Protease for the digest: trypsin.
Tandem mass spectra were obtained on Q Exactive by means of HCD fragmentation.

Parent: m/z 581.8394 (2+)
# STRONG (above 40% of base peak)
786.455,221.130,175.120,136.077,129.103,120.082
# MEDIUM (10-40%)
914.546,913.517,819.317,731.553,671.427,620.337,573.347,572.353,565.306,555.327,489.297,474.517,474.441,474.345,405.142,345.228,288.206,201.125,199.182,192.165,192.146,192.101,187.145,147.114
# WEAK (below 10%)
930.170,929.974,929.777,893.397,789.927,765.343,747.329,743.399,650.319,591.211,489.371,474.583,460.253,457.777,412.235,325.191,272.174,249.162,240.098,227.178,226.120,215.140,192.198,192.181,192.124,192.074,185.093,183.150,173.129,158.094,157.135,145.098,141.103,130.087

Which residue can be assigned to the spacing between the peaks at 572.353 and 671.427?
Taking the difference yields 99.074, in agreement with valine (V), residue mass 99.068.

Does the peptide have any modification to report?
No, none.

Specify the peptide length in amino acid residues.
Length: 10 residues.

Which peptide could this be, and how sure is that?
TFKDVGNLLR
Confidence: 0.99

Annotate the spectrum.
120.08 is imm. F, 158.09 is y1-NH3, 175.12 is y1, 221.13 is a2, 288.21 is y2, 457.78 is y8++, 555.33 is y5-NH3, 572.35 is y5, 671.43 is y6, 786.46 is y7, 914.55 is y8

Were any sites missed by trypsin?
Missed after K3; count 1.

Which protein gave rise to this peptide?
Structural maintenance of chromosomes protein 4 (SMC4, Q9NTJ3), residues 205 to 214.